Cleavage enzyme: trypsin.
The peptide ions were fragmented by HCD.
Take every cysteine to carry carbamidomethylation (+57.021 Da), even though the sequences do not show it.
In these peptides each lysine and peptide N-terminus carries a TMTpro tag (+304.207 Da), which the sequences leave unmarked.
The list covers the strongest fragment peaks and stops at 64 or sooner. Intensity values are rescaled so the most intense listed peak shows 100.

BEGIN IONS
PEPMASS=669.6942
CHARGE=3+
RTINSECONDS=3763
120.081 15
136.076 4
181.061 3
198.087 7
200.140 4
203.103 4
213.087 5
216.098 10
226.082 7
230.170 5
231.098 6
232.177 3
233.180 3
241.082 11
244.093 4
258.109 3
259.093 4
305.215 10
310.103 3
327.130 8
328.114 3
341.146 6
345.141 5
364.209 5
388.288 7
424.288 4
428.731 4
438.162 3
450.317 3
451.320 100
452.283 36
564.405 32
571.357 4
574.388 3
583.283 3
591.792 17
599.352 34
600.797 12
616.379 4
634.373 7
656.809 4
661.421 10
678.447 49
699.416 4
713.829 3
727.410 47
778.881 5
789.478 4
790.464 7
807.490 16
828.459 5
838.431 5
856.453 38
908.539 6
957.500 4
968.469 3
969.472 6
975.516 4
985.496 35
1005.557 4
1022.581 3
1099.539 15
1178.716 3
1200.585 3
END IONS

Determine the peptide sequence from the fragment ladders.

A neutral mass of 2006.061 Da follows from the precursor at m/z 669.6942 with charge 3+.

Start at 19.018 (water plus a proton) and follow the y series from the C-terminus:
y1 451.320: +432.302 = K(+304.21)
y2 564.405: +113.085 = L/I
y3 678.447: +114.042 = N
y4 807.490: +129.043 = E
y5 908.539: +101.049 = T
y6 1022.581: +114.042 = N
From: last y ion; to: whole peptide (MH+); difference: 984.49 = residues not identified by this step

b-ion series, N-terminus onward, starting at 1.007 (a proton):
b1 452.283: +451.276 = F with the terminal +304.21
b2 599.352: +147.069 = F
b3 727.410: +128.058 = Q
b4 856.453: +129.043 = E
b5 985.496: +129.043 = E
b6 1099.539: +114.043 = N
b7 1200.585: +101.046 = T

We match the spectrum to FFQEENTENLK, calculated mass 2006.061 Da. The mass differences alone cannot distinguish L from I.

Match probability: 99%
Explained peaks: 120.081 -> F immonium | 198.087 -> NT-H2O internal | 203.103 -> TE-CO internal | 213.087 -> TE-H2O internal | 216.098 -> NT internal | 226.082 -> EN-H2O internal | 231.098 -> TE internal | 241.082 -> EE-H2O internal | 244.093 -> EN internal | 258.109 -> QE internal | 259.093 -> EE internal | 305.215 -> tag ion | 327.130 -> ENT-H2O internal | 345.141 -> ENT internal | 424.288 -> a1 | 451.320 -> y1 | 452.283 -> b1 | 564.405 -> y2 | 571.357 -> a2 | 599.352 -> b2 | 661.421 -> y3-NH3 | 678.447 -> y3 | 699.416 -> a3 | 727.410 -> b3 | 789.478 -> y4-H2O | 790.464 -> y4-NH3 | 807.490 -> y4 | 828.459 -> a4 | 856.453 -> b4 | 908.539 -> y5 | 957.500 -> a5 | 968.469 -> b5-NH3 | 985.496 -> b5 | 1005.557 -> y6-NH3 | 1022.581 -> y6 | 1099.539 -> b6 | 1200.585 -> b7